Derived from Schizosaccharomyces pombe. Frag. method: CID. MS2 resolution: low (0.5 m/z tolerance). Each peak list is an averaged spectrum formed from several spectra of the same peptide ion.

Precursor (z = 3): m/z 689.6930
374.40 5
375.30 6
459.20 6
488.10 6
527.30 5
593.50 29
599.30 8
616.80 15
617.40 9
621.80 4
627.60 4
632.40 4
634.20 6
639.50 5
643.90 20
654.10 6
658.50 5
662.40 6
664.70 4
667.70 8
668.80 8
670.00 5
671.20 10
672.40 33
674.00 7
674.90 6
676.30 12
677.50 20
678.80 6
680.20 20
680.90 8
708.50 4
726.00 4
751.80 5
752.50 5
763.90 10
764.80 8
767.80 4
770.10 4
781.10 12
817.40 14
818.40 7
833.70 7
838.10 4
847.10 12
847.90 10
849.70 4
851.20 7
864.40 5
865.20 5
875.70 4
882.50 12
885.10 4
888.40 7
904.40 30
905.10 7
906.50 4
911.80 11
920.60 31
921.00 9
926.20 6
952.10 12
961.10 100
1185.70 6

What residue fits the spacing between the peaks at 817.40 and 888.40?
A gap of 71.00 fits alanine (A), residue mass 71.04.

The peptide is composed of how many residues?
19 residues in total.

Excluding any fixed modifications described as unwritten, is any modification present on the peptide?
No, nothing to report.

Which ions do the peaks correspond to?
617.40: y5
817.40: y7 +EA
888.40: y8 +A
1185.70: y11 +PIS
593.50: y11^2
643.90: y12^2 +T
847.10: y16^2
920.60: y17^2 +F
375.30: b3 +NLF
634.20: b6 +TSA
882.50: b8 +FT
726.00: b14^2
904.40: b17^2 +DEL
961.10: b18^2 +I
599.30: y5-H2O
459.20: b4-NH3
864.40: b8-H2O
616.80: b12-H2O^2
952.10: b18-H2O^2
818.40: y7 iso1

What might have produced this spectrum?
NLFTSAFTPISAEADELIK
Reliability: almost certain, 99%

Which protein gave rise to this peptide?
Cytochrome b-c1 complex subunit 6 (qcr6, O42932), residues 6 to 24.

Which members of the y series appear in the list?
y5, y7, y8, y11, y12, y16 and y17.

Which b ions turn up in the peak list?
b3, b6, b8, b14, b17 and b18.